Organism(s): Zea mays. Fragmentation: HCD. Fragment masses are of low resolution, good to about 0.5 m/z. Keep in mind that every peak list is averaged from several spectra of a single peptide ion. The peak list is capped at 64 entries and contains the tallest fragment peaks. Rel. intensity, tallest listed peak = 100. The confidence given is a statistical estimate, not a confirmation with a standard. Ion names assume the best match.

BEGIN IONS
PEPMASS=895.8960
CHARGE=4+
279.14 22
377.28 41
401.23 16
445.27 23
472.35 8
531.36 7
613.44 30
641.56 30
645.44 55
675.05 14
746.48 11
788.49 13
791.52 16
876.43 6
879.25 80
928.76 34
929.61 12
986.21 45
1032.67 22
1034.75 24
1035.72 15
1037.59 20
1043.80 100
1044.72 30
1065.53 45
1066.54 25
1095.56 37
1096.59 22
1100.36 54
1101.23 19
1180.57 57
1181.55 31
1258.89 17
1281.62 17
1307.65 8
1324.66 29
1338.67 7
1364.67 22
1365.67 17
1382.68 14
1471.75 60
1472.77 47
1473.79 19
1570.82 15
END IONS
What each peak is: 377.28 [y3], 613.44 [y5], 1095.56 [y9], 1324.66 [y11], 1471.75 [y12], 1570.82 [y13], 879.25 [y15++], 928.76 [y16++], 986.21 [y17++], 1043.80 [y18++], 1100.36 [y19++], 1258.89 [y22++], 645.44 [b5], 1065.53 [b8], 1180.57 [b9], 1281.62 [b10], 641.56 [b10++], 1382.68 [b11], 1307.65 [y11-NH3], 1034.75 [y18-H2O++], 1364.67 [b11-H2O], 746.48 [a6], 1037.59 [a8], 1066.54 [b8 iso1], 1096.59 [y9 iso1], 1181.55 [b9 iso1], 1472.77 [y12 iso1]
What it could be: {"RPEFDEQYDTTLDDVDAVFNDSEEHHVTEK": "99%"}
Elemental formula: C153H222N40O60 | Matched intensity: 78% | Order not fixed by the main ion series: R1-D5, E6-Y8, D16-A17, N20-D21, S22-H25, H26-V27, T28-K30